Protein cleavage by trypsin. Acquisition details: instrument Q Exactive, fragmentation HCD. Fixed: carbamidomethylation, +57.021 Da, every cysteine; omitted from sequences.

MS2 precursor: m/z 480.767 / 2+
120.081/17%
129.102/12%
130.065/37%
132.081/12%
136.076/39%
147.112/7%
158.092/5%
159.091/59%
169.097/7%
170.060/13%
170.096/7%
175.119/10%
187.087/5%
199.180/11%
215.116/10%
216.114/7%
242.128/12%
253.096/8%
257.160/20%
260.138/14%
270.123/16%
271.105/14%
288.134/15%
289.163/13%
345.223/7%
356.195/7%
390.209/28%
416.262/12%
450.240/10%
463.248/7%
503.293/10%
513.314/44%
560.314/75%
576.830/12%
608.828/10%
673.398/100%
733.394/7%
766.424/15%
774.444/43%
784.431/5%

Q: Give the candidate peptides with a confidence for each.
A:
1. WTLGLTGGR, very high

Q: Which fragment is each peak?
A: {"158.09": "y1-NH3", "159.09": "Imm-W", "175.12": "y1", "215.12": "y2-NH3", "260.14": "a2", "270.12": "b2-H2O", "288.13": "b2", "289.16": "y3", "390.21": "y4", "503.29": "y5", "560.31": "y6", "673.40": "y7", "774.44": "y8"}

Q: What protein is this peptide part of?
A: Serine protease SPPA, chloroplastic (SPPA, Q9C9C0), residues 365 to 373.

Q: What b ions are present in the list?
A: b2.

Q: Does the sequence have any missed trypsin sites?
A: Zero.